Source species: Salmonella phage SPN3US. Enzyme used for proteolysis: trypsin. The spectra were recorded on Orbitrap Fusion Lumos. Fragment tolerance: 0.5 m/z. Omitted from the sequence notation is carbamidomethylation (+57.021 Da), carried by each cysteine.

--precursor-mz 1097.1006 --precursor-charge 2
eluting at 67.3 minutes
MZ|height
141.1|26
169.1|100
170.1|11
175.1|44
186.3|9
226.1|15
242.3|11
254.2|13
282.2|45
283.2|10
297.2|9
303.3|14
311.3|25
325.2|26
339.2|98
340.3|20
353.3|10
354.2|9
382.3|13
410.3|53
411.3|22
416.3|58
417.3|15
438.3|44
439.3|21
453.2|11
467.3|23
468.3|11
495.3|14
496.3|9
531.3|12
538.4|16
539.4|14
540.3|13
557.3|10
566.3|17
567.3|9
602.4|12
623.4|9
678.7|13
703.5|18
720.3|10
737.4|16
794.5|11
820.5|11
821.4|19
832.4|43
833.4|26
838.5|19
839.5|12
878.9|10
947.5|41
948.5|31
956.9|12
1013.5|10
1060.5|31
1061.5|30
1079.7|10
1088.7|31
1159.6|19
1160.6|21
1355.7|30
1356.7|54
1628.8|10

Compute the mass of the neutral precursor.
(m/z − 1.00728) × 2 = 2192.187 Da.

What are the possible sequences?
PAIGVGAGNTPVVIDETADIKR 99%

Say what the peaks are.
175.1: y1 +R; 303.3: y2 +K; 416.3: y3 +I; 531.3: y4 +D; 602.4: y5 +A; 703.5: y6 +T; 832.4: y7 +E; 947.5: y8 +D; 1060.5: y9 +I; 1159.6: y10 +V; 1355.7: y12 +PV; 169.1: b2 +PA; 282.2: b3 +I; 339.2: b4 +G; 438.3: b5 +V; 495.3: b6 +G; 566.3: b7 +A; 623.4: b8 +G; 737.4: b9 +N; 838.5: b10 +T; 720.3: b9-17; 820.5: b10-18; 821.4: b10-17; 141.1: a2; 254.2: a3; 311.3: a4; 410.3: a5; 467.3: a6; 538.4: a7; 417.3: y3 M+1; 833.4: y7 M+1; 839.5: b10 M+1; 948.5: y8 M+1

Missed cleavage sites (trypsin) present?
1, located after K21.

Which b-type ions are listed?
b2, b3, b4, b5, b6, b7, b8, b9 and b10.